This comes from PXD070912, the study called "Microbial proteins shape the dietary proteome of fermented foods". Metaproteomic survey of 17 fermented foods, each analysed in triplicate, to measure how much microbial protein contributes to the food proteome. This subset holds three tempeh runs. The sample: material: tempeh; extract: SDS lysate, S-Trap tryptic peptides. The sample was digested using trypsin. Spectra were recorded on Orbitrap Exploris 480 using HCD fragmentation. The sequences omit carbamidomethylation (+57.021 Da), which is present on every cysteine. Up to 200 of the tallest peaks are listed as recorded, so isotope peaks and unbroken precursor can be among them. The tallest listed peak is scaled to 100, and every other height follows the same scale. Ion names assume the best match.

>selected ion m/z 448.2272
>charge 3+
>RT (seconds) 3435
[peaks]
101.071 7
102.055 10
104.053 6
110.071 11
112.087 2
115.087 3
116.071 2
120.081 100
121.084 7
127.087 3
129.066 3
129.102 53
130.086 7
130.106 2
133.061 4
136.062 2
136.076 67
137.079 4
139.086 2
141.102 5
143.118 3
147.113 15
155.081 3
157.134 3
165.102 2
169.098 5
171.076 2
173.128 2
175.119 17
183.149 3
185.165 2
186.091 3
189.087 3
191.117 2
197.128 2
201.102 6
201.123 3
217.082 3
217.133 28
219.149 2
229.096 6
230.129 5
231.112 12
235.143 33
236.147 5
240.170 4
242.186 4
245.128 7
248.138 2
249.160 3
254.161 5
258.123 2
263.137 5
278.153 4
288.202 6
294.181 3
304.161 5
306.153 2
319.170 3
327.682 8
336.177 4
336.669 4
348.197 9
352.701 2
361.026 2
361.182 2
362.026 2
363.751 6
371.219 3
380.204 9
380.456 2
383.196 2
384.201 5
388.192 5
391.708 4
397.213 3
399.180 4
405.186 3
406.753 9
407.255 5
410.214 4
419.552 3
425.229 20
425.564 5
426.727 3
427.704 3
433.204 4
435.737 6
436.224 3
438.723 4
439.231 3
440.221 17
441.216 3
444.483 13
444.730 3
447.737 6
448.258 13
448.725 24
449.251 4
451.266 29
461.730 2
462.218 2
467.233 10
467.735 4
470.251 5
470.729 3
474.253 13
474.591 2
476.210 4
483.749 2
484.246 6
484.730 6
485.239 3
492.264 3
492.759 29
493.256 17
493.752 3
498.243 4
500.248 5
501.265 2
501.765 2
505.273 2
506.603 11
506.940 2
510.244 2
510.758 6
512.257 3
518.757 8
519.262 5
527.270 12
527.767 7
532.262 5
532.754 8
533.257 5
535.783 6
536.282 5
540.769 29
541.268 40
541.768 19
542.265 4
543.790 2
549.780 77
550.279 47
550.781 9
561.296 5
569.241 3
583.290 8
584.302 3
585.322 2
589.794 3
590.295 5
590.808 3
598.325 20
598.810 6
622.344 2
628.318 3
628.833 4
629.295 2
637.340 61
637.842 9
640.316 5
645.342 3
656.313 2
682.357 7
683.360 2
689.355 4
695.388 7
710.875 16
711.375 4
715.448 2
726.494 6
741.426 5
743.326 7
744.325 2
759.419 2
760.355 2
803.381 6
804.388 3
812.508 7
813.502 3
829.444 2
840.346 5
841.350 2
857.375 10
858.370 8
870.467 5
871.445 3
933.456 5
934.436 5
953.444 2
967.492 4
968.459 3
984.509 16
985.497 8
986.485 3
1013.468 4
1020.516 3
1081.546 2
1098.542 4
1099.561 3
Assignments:
immonium F 120.08
immonium Y 136.08
y1-H2O 129.10
a2 235.14
y10++ 540.77
y1 147.11
immonium H 110.07
b4 467.23
y5 583.29
y1-NH3 130.09
b2-H2O 245.13
y6 682.36
immonium F iso1 121.08
immonium M 104.05
a2 iso1 236.15
y11++ 590.30
y9 933.46
y10-NH3++ 532.26
b2 263.14
b3 410.21
y8++ 438.72
y2 278.15
immonium Y iso1 137.08
a4 439.23
y4 512.26
y3 441.22
y1-H2O iso1 130.11
y6 iso1 683.36
Call: YVFGGHVAAYMK
Confidence: 0.99
Modifications: none | Molecular formula: C64H91N15O15S | Bond coverage: 10 of 11 | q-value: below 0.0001 | Measured neutral mass: 1341.660 Da | Order taken from the database: G5-H6
Probably mixed in: QFPFPRPPHQKEER, charge 4, m/z 448.99; its peaks: y1 175.12, y2 304.16, y3 433.20, y4 561.30, y5 689.36, y8 1020.52